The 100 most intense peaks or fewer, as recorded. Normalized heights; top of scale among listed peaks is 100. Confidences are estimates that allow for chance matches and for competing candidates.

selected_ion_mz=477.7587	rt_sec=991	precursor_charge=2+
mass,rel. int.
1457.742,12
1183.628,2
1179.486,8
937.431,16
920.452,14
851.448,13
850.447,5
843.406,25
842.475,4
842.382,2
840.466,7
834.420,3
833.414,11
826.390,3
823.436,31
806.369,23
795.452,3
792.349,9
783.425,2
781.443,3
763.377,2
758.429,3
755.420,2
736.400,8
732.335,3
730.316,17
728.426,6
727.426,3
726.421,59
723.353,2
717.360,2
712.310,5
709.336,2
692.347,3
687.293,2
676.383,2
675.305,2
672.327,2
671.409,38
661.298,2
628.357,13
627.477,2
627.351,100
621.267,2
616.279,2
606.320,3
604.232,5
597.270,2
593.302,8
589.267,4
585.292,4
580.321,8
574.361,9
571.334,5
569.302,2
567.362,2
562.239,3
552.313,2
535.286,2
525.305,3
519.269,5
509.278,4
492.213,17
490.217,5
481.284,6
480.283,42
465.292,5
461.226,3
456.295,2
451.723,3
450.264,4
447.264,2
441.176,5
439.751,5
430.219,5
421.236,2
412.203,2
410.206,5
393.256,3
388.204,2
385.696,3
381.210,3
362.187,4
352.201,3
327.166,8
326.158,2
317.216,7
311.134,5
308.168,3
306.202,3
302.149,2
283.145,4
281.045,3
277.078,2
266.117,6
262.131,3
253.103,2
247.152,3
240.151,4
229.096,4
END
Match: NNVFYVAK - 0.99
Modifications: none
Precursor error: +6.0 ppm
Matched intensity: 39%
Bonds covered: 5 of 7
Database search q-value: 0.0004
Protein: Beta-adaptin protein C (AM587_10008994, W2P8X7)
Neutral mass: 953.503 Da
Order taken from the database: V6-K8
Peaks accounted for: 229.10: b2; 311.13: b3-17; 317.22: y3; 410.21: int. VFY; 480.28: y4; 481.28: y4+i; 509.28: int. VFYV; 621.27: b5-17; 627.35: y5; 628.36: y5+i; 726.42: y6; 727.43: y6+i; 823.44: y7-17; 840.47: y7

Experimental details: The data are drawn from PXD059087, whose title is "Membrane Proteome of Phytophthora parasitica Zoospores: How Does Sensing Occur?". The sample originates from Phytophthora nicotianae. Conditions of this sample: material: zoospore flagella membrane fraction; time: zoospore stage; medium: V8 liquid medium, then 2% water agar for 7 days, zoospores released in water; extract: membrane-enriched (Mem-PER), SDS-PAGE gel band in-gel tryptic digest. The proteins were cleaved with trypsin. The instrument was timsTOF Pro.